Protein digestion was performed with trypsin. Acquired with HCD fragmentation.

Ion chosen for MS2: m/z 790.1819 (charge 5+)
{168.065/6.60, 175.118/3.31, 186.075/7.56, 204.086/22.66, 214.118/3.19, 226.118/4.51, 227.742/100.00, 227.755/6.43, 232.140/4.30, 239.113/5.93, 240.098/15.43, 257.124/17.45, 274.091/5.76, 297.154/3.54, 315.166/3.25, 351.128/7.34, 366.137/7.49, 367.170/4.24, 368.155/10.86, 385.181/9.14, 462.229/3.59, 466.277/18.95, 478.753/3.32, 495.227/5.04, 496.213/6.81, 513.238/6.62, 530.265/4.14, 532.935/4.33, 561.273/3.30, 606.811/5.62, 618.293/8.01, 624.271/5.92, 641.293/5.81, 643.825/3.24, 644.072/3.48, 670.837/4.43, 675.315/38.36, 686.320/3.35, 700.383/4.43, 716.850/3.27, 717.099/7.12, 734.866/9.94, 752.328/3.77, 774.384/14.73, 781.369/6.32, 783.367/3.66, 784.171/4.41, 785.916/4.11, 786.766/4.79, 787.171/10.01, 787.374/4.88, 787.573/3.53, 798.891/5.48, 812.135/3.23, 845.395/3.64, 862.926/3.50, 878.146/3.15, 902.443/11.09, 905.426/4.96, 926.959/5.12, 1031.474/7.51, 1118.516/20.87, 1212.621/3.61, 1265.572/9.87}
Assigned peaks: 466.277 -> y4, 734.866 -> y12 2+, 606.811 -> y10 2+, 798.891 -> y13 2+, 926.959 -> y15 2+, 786.766 -> p-NH3 5+, 670.837 -> y11 2+, 700.383 -> y6, 532.935 -> y13 3+, 1212.621 -> y10, 862.926 -> y14 2+, 686.320 -> b6, 478.753 -> y8 2+, 175.118 -> y1
Peptide candidates: {"GLNSWQQQQQQQQQQQQQQQQQQQQQPHPPPR": 0.90}
Elemental formula: C163H252N60O56 | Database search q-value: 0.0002 | Measured neutral mass: 3945.873 Da | Order not shown by the fragments: G1-Q6, P27-H28